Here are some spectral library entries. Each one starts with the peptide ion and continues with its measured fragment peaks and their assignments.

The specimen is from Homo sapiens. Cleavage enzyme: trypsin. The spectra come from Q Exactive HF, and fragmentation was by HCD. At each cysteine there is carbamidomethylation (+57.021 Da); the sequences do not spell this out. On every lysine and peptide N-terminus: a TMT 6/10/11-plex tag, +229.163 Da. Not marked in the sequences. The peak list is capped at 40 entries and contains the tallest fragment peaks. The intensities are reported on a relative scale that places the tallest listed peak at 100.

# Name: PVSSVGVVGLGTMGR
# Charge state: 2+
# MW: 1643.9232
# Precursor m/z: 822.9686
m/z (Th),Relative intensity,Ion
230.170,100.0,intact tag
110.072,33.3,
1487.803,23.0,
376.276,21.0,
756.446,19.0,b6
230.176,17.0,
188.160,16.1,
855.514,14.5,b7
175.119,13.4,y1
426.291,13.1,b2
398.297,12.6,a2
946.513,12.6,y10
120.081,10.4,
600.356,9.9,b4
513.322,9.8,b3
1219.646,9.6,y13
1486.808,9.2,
1415.765,8.9,
173.150,8.3,
209.221,8.0,
209.214,7.7,
158.092,7.5,y1-NH3
186.153,7.4,
1011.603,6.5,b9
215.114,6.2,y2-NH3
1470.789,6.1,
112.087,5.9,imm R-NH3
1469.786,5.8,
175.156,5.7,
169.133,5.6,
136.076,5.6,
1132.614,5.2,y12
371.216,5.1,
159.092,5.0,
1319.719,4.8,
570.345,4.8,
691.354,4.7,y7
827.516,4.7,a7
115.087,4.6,
229.167,4.6,
$$$$
Estimated probability: 0.99